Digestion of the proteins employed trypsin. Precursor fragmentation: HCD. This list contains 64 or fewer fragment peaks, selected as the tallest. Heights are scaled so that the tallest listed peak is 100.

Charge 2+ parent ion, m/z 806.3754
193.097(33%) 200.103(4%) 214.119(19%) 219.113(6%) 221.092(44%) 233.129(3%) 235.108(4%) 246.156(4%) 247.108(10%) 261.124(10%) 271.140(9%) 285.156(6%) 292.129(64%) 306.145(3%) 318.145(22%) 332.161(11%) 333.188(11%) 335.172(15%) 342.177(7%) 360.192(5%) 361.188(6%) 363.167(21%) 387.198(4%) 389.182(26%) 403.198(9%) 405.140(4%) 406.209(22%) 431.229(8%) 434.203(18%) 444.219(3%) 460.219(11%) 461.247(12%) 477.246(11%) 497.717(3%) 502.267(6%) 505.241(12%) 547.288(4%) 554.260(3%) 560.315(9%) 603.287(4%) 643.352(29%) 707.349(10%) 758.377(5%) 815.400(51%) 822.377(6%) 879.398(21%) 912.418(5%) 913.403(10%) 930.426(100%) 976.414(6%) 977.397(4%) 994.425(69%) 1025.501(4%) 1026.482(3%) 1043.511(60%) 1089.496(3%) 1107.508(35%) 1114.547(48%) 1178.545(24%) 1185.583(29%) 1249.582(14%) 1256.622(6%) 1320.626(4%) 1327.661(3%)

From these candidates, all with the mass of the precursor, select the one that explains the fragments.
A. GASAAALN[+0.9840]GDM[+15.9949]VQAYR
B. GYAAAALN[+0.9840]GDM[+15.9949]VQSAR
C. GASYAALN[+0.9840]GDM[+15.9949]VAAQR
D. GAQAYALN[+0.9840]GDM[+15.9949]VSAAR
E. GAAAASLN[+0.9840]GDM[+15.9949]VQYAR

The peptide is GYAAAALN[+0.9840]GDM[+15.9949]VQSAR (B). Counting the matched b and y ions gives 1 for A, 19 for B, 0 for C, 2 for D and 5 for E.

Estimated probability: 0.99
Marked peaks:
246.16 y2
333.19 y3
461.25 y4
560.32 y5
707.35 y6
822.38 y7
879.40 y8
994.43 y9
497.72 y9++
1107.51 y10
554.26 y10++
1178.55 y11
1249.58 y12
1320.63 y13
221.09 b2
292.13 b3
363.17 b4
434.20 b5
505.24 b6
444.22 y4-NH3
643.35 y6-CH4SO
758.38 y7-CH4SO
815.40 y8-CH4SO
930.43 y9-CH4SO
976.41 y9-H2O
977.40 y9-NH3
1043.51 y10-CH4SO
1089.50 y10-H2O
1114.55 y11-CH4SO
1185.58 y12-CH4SO
1256.62 y13-CH4SO
1327.66 y14-CH4SO
193.10 a2
335.17 a4
406.21 a5
477.25 a6
214.12 int AAA
235.11 int YA
285.16 int AAAA
306.15 int YAA